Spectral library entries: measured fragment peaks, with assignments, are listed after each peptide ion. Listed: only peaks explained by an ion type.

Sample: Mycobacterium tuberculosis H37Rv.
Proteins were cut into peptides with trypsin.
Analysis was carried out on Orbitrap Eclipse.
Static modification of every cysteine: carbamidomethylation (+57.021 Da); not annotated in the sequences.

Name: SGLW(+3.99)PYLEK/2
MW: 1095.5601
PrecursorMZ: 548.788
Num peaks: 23
129.102 49 y1-H2O
130.086 28 y1-NH3
136.075 59 immonium Y
143.117 39 GL-CO internal
145.060 31 b2
147.112 52 y1
171.113 26 GL internal
233.128 50 PY-CO internal
240.133 28 b3-H2O
243.133 46 LE internal
258.145 201 b3
261.123 115 PY internal
276.155 73 y2
304.166 87 LW(+3.99) internal
374.207 104 PYL internal
389.239 133 y3
503.250 120 PYLE internal
552.306 69 y4
649.356 999 y5
821.422 31 b7
822.404 151 y6-NH3
839.430 254 y6
952.518 43 y7
P(correct): 90%

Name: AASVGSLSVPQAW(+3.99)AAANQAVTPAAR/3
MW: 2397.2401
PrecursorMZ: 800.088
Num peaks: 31
175.118 206 y1
197.128 133 VP internal
201.123 185 SL internal
212.103 146 b3-H2O
226.118 404 PQ internal
230.113 174 b3
297.156 339 PQA internal
311.171 321 b4-H2O
414.246 949 y4
455.228 128 b6-H2O
487.231 372 PQAW(+3.99) internal
515.293 873 y5
558.269 164 PQAW(+3.99)A internal
568.309 237 b7-H2O
614.362 999 y6
629.305 217 PQAW(+3.99)AA internal
655.339 208 b8-H2O
685.399 976 y7
754.402 308 b9-H2O
804.915 150 y16-H2O²⁺
805.411 295 y16-NH3²⁺
813.458 471 y8
813.922 660 y16²⁺
910.476 139 y9-NH3
927.500 661 y9
998.537 671 y10
1069.575 708 y11
1140.605 332 y12
1330.680 133 y13
1331.680 136 y13 M+1
1401.720 154 y14
P(correct): 90%